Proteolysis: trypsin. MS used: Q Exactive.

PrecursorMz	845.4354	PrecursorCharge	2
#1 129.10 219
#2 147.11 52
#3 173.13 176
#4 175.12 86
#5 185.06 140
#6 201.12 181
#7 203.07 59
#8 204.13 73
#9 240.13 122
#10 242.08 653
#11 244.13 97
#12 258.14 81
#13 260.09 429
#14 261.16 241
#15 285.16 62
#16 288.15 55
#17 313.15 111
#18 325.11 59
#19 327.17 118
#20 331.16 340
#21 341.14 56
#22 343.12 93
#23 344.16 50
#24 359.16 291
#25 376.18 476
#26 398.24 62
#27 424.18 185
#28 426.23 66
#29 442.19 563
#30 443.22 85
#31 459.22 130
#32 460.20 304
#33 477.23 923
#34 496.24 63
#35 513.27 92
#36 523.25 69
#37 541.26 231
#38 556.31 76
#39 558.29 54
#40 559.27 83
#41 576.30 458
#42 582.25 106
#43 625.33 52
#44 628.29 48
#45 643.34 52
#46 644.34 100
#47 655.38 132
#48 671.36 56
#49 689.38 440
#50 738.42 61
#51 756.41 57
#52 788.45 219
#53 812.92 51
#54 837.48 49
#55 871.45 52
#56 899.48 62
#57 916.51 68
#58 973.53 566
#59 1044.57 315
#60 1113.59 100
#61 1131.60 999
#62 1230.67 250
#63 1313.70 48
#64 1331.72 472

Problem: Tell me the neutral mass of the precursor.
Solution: Using (m/z − 1.00728) × 2, the mass is 1688.856 Da.

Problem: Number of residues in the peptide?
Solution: Residue count: 18.

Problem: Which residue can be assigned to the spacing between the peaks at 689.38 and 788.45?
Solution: Delta = 99.07; match: valine (V) (residue mass 99.07).

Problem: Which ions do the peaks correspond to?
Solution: 129.10 = y(1)-H2O, 147.11 = y(1), 173.13 = internal VT-CO, 185.06 = b(2)-H2O, 201.12 = internal VT, 203.07 = b(2), 204.13 = y(2), 240.13 = internal GVT-H2O, 242.08 = b(3)-H2O, 244.13 = y(3)-NH3, 258.14 = internal GVT, 260.09 = b(3), 261.16 = y(3), 285.16 = internal GQV, 288.15 = internal TVS, 331.16 = a(4), 341.14 = b(4)-H2O, 344.16 = internal SAGQ, 359.16 = b(4), 376.18 = y(4), 398.24 = internal GQVL, 442.19 = b(5)-H2O, 459.22 = y(5)-H2O, 460.20 = b(5), 477.23 = y(5), 541.26 = b(6)-H2O, 558.29 = y(6)-H2O, 559.27 = b(6), 576.30 = y(6), 628.29 = b(7)-H2O, 689.38 = y(7), 788.45 = y(8), 899.48 = y(9)-NH3, 916.51 = y(9), 973.53 = y(10), 1044.57 = y(11), 1113.59 = y(12)-H2O, 1131.60 = y(12), 1230.67 = y(13), 1313.70 = y(14)-H2O, 1331.72 = y(14)

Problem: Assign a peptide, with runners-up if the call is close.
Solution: DSGVTVSAGQVLVTN[Deamidated]GGK [0.99]

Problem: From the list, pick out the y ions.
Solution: y1, y2, y3, y4, y5, y6, y7, y8, y9, y10, y11, y12, y13 and y14.

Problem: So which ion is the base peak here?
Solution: m/z 1131.60 is identified as y(12), representing the last 12 residues (SAGQVLVTNGGK), charge 1+.